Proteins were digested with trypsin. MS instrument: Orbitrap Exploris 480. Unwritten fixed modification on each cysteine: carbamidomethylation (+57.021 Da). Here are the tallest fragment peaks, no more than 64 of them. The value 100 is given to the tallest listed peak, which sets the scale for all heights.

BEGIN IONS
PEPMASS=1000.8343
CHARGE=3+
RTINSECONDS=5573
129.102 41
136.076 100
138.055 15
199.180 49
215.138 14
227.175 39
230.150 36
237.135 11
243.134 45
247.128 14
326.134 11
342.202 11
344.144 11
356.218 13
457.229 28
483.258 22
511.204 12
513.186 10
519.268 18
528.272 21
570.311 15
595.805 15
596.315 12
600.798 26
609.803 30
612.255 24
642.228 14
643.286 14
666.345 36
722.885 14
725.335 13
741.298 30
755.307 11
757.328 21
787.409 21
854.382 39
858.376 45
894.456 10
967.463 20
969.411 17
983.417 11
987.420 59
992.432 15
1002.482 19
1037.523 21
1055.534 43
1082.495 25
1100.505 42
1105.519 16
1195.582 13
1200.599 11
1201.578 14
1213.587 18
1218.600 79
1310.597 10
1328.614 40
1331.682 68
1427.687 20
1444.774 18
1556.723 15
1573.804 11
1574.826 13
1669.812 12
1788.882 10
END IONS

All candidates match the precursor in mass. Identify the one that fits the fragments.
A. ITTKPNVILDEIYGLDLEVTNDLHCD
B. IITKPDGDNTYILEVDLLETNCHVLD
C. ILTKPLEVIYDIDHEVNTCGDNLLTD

B, IITKPDGDNTYILEVDLLETNCHVLD. Matched b and y ions stand at 1 for A, 24 for B and 3 for C.

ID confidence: confident
Fragment annotation:
136.076 → imm. Y
1218.600 → b11
1331.682 → b12
987.420 → y8
199.180 → a2
243.134 → internal-LE
858.376 → y7
1055.534 → b10
1100.505 → y9
1328.614 → y11
227.175 → b2
666.345 → b12(2+)
230.150 → internal-TK
609.803 → b11(2+)
457.229 → internal-LEVD
600.798 → b11-H2O(2+)
1082.495 → y9-H2O
483.258 → y4
528.272 → b10(2+)
757.328 → y6
1037.523 → b10-H2O
787.409 → b14(2+)
1427.687 → y12
1444.774 → b13
519.268 → b10-H2O(2+)
1213.587 → y10
969.411 → y8-H2O
1556.723 → y13
722.885 → b13(2+)
247.128 → y2
215.138 → internal-IT
643.286 → y5
1201.578 → b11-NH3
1195.582 → y10-H2O
356.218 → internal-ILE
1669.812 → y14
511.204 → internal-NCHV
237.135 → internal-HV
344.144 → internal-EVD
1573.804 → b14
1200.599 → b11-H2O
326.134 → internal-EVD-H2O
342.202 → internal-LEV
513.186 → internal-TNCH
1310.597 → y11-H2O
894.456 → b16(2+)